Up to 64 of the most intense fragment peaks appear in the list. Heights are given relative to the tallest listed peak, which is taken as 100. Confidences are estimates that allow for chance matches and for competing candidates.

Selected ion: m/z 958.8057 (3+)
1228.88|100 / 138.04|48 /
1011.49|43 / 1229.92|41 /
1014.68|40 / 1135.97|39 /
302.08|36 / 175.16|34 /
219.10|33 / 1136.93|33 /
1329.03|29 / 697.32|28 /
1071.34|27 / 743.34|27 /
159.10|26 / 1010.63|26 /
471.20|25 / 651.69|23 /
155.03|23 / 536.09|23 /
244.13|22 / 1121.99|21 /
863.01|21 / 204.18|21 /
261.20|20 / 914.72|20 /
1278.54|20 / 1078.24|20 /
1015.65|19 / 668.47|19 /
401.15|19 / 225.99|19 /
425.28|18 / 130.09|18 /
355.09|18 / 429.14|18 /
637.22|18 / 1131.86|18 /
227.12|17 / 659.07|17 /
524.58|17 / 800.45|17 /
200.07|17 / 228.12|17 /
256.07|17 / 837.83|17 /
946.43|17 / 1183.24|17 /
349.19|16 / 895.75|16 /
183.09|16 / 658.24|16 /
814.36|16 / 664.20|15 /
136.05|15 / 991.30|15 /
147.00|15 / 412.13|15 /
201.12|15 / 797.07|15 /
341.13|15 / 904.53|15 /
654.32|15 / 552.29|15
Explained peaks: [(175.16, "y1"), (658.24, "y5"), (814.36, "y6"), (914.72, "y14(2+)"), (1014.68, "y16(2+)"), (1071.34, "y17(2+)"), (1135.97, "y18(2+)"), (1228.88, "y19(2+)"), (1278.54, "y20(2+)"), (1329.03, "y21(2+)"), (219.10, "b2"), (837.83, "b14(2+)"), (302.08, "b3-18"), (401.15, "y3 or b4-18"), (136.05, "Imm-Y"), (159.10, "Imm-W")]
Putative peptide: AM[Oxidation]TVWELISSEYFTEEQRQELLR (prob. 99%)
Explained intensity: 33% | Backbone bonds with an ion: 11 of 22 | Taxon: Mus musculus | Order not shown by the fragments: A1-M2, I8-S9, S10-T14, E15-Q17, Q19-L22

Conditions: Biological source: Mus musculus. Recorded for this sample: material: endothelial cells. The data come from Orbitrap Fusion Lumos. Expect fragment mass errors of up to 0.5 m/z.